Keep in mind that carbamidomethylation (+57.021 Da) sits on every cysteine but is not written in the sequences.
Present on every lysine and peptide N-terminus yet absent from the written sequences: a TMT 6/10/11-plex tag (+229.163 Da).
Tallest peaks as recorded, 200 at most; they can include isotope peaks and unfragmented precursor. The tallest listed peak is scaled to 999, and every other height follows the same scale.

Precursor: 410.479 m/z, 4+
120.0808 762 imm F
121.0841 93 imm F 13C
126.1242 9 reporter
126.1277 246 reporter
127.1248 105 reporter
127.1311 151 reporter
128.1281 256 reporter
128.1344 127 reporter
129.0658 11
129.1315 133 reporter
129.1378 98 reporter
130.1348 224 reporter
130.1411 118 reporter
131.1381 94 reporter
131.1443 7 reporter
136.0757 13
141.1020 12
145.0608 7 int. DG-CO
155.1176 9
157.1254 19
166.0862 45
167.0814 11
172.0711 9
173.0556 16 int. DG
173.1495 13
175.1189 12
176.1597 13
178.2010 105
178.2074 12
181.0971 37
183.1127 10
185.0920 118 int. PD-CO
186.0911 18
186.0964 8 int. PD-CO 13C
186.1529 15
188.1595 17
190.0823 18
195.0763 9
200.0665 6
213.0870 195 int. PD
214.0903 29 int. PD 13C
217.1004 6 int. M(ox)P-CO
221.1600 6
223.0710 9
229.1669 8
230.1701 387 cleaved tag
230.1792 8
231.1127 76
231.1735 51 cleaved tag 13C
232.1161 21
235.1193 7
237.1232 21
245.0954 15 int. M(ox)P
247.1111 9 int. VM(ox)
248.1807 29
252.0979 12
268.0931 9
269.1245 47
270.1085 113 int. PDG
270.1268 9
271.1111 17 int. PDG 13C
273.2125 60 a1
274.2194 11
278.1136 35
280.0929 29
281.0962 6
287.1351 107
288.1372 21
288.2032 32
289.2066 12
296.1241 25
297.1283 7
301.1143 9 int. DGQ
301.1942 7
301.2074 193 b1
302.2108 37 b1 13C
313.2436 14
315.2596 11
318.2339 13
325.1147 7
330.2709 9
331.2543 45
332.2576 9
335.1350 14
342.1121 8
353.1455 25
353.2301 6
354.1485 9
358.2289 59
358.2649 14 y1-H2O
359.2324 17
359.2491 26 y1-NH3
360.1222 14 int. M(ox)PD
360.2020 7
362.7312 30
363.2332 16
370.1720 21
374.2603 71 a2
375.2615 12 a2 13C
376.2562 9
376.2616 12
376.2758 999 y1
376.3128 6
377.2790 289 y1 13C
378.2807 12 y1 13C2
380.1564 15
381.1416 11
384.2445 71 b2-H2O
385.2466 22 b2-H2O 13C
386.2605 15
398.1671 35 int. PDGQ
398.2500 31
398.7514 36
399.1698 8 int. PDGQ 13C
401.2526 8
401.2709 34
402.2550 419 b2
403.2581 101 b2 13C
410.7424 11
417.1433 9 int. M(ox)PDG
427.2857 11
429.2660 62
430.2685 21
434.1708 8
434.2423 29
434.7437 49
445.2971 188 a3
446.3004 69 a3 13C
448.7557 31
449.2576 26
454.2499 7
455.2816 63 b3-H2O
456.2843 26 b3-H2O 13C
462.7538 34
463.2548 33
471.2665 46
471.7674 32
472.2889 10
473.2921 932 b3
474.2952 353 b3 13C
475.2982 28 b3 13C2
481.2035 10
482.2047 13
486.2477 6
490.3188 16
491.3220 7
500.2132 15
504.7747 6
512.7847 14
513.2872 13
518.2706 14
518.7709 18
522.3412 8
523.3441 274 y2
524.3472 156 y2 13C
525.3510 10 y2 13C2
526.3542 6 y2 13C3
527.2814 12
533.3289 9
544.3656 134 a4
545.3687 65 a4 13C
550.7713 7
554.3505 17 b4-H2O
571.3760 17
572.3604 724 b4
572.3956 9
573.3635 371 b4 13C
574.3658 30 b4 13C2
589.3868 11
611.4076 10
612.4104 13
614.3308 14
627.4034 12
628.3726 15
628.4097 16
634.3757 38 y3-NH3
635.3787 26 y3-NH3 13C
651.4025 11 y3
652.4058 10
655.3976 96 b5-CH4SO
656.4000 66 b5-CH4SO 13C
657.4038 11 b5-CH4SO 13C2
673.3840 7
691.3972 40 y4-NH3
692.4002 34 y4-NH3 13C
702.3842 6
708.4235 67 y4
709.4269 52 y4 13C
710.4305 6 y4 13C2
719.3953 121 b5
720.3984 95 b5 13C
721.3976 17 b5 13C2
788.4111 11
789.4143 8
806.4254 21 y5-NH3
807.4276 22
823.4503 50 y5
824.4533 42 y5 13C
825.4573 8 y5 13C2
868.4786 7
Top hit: ATAVM(ox)PDGQFK - confident, 99%
Modifications: oxidation on M5
Formula: C67[13C]8H121N15[15N]2O21S
Calculated monoisotopic mass: 1637.8853 Da
Intensity explained: 82%
Bond coverage: 10 of 10
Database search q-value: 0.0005
Source protein: Peroxiredoxin-1 (Prdx1, P35700)
Position in protein: 17-27
Taxon: Mus musculus
Order not shown by the fragments: none

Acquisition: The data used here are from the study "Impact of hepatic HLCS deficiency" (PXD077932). Taxon: Mus musculus. Recorded for this sample: run type: fraction series; material: liver; genotype: Hlcs floxed; time: 24 h fasted; tmt mix: eGFP-injected control and iCre-injected Hlcs liver knockout; fraction: 2. Proteins were proteolysed with trypsin. Instrument: Orbitrap Fusion Lumos, HCD.